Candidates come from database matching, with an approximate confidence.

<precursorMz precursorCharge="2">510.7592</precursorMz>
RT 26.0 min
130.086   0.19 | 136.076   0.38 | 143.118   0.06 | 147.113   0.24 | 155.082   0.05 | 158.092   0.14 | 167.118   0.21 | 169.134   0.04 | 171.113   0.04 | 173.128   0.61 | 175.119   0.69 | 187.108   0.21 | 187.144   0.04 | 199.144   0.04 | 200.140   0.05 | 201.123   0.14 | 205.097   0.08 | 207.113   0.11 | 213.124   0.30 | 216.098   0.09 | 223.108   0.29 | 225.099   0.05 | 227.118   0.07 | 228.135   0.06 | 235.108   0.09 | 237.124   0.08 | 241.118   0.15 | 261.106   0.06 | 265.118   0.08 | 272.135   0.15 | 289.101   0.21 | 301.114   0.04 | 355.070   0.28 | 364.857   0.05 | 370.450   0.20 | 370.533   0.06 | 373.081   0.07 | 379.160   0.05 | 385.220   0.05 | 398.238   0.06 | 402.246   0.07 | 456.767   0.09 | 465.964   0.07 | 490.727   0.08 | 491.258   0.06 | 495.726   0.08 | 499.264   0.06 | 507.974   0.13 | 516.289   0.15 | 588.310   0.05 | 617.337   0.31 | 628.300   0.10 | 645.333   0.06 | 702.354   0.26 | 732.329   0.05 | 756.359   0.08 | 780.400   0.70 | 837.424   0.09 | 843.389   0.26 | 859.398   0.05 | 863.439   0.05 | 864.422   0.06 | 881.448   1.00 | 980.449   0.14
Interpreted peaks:
175.12 y1
402.25 y3
516.29 y4
617.34 y5
780.40 y6
881.45 y7
241.12 b2
158.09 y1-NH3
272.14 y2-NH3
385.22 y3-NH3
499.26 y4-NH3
863.44 y7-H2O
864.42 y7-NH3
223.11 b2-H2O
213.12 a2
200.14 int. NL-CO
216.10 int. TN
228.14 int. NL
237.12 int. TY-CO
265.12 int. TY
379.16 int. YTN
136.08 immonium Y
ID: [+42.0106]-PTYTNLNR [confident]
Calculated mass: 1019.5036 Da; Precursor mass error: +0.2 ppm; Intensity explained: 50%; Backbone bonds with an ion: 6 of 7; Observed mass: 1019.504 Da

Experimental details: The biological source of the sample is Homo sapiens. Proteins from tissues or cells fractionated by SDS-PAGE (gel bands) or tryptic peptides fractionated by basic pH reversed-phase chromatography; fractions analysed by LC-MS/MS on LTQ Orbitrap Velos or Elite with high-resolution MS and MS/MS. Experimental condition: clinical group: histologically normal; time: fetal; material: heart; extract: SDS-PAGE gel protein fractionation; method: gel fractionation, LTQ Orbitrap Velos; fraction: 15. Protein cleavage by trypsin. Fragmentation | HCD.